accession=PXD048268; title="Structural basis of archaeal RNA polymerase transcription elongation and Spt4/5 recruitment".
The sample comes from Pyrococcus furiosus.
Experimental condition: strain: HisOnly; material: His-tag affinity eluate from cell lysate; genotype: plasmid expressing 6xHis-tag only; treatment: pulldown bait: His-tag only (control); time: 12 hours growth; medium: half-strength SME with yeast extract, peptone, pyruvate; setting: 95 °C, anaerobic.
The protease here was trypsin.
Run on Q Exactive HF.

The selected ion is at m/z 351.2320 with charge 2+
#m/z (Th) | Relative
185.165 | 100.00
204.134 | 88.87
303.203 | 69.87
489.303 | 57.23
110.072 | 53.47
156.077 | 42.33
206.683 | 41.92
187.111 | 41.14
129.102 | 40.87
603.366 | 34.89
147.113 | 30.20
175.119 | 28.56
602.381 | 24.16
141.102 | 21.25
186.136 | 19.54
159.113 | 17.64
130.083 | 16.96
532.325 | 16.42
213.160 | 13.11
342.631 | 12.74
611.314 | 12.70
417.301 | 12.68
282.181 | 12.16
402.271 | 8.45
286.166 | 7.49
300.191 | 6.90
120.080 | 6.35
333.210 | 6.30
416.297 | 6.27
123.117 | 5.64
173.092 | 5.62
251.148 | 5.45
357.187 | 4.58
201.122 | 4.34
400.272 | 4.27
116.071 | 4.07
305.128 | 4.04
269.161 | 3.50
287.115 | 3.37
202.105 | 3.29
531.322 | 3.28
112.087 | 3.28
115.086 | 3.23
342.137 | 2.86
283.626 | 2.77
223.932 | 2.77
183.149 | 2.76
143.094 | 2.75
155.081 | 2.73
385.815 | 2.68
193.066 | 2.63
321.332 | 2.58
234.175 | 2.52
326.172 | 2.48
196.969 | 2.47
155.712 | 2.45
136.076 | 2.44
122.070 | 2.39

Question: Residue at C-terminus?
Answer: It is lysine (K).

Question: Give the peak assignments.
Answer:
y1 +K: 147.11
y2 +G: 204.13
y3 +V: 303.20
y4 +V: 402.27
y5 +S: 489.30
b2 +VL: 213.16
b3 +S: 300.19
y1-H2O: 129.10
y2-NH3: 187.11
b3-H2O: 282.18
a2: 185.17
int(LS): 201.12

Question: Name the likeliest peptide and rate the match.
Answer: VLSVVGK [99%]

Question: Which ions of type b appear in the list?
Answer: b2 and b3.